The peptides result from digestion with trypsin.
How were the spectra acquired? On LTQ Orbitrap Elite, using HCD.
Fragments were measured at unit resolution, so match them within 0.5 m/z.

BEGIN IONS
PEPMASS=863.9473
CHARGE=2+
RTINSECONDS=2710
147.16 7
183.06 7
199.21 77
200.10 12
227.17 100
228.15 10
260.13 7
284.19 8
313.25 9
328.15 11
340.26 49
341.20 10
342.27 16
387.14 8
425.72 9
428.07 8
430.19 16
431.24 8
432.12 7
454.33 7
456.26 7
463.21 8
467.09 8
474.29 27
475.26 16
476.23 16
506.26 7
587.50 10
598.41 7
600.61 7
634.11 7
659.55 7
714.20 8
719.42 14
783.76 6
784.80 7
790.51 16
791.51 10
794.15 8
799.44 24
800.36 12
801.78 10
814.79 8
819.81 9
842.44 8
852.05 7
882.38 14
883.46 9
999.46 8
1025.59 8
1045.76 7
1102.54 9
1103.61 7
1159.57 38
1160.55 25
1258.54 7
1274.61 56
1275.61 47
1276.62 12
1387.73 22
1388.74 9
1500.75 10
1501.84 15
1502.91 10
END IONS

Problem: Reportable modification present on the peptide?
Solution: Modifications to report: none.

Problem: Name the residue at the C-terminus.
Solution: Lysine, i.e. K.

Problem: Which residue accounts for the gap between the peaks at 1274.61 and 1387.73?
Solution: The spacing of 113.12 matches leucine or isoleucine (L/I), whose residue mass is 113.08.

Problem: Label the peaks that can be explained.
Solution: y1 147.16, a2 199.21, b2 227.17, y2 260.13, b3 340.26, y6 719.42, y7 882.38, y7 isotope 883.46, y9 1102.54, y9 isotope 1103.61, y10 1159.57, y10 isotope 1160.55, y11 1274.61, y11 isotope 1275.61, y12 1387.73, y12 isotope 1388.74, y13 1500.75

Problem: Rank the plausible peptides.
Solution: LILIDGGYYNETDLK [0.99]

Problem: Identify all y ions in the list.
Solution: y1, y2, y6, y7, y9, y10, y11, y12 and y13.

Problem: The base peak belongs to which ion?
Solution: The ion b2 gives the peak at m/z 227.17; it corresponds to the first 2 residues (LI), charge 1+.